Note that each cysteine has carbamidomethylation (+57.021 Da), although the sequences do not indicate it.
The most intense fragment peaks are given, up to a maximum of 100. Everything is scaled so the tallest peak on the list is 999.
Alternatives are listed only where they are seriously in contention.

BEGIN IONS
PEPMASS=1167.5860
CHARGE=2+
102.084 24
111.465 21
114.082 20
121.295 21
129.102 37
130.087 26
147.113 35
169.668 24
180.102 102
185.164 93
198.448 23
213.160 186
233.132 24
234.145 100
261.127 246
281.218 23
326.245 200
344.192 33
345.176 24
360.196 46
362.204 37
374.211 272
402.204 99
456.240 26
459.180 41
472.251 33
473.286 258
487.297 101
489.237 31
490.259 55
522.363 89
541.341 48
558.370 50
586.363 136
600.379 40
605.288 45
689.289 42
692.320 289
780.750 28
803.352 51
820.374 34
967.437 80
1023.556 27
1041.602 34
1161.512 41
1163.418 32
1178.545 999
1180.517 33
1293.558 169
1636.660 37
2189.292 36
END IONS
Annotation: 147.113 (y1), 234.145 (y2), 362.204 (y3), 490.259 (y4), 605.288 (y5), 692.320 (y6), 820.374 (y7), 967.437 (y8), 1178.545 (y10), 1293.558 (y11), 213.160 (b2), 326.245 (b3), 473.286 (b4), 586.363 (b5), 1041.602 (b9), 129.102 (y1-H2O), 130.087 (y1-NH3), 344.192 (y3-H2O), 345.176 (y3-NH3), 472.251 (y4-H2O), 803.352 (y7-NH3), 1161.512 (y10-NH3), 522.363 (b5-CH4SO), 185.164 (a2), 558.370 (a5), 233.132 (int LM(ox)-CO), 261.127 (int LM(ox)), 374.211 (int ILM(ox)), 459.180 (int QSDQ), 487.297 (int ILM(ox)L), 489.237 (int M(ox)LLD), 689.289 (int PNFQSD)
ID: VILM(ox)LLDNLDPNFQSDQQSK 0.99
Formula: C101H164N26O35S
Monoisotopic mass: 2333.1573 Da
Mass error: +0.1 ppm
From protein: Histone-lysine N-methyltransferase EHMT2 (EHMT2, Q96KQ7)
Taxon: Homo sapiens
Order not fixed by the main ion series: V1-I2, L6-L9, P11-N12

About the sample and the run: Organism of origin: Homo sapiens. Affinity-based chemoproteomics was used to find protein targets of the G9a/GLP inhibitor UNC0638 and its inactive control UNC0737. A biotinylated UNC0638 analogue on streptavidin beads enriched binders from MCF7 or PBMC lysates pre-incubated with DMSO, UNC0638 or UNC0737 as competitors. Sample conditions: strain: MCF7; material: whole cell lysate; extract: affinity pull-down on immobilised UNC0965 (biotinylated UNC0638). Cleavage enzyme: trypsin. Spectra were acquired on Q Exactive. Note that fragments of known charge are reported as if singly charged.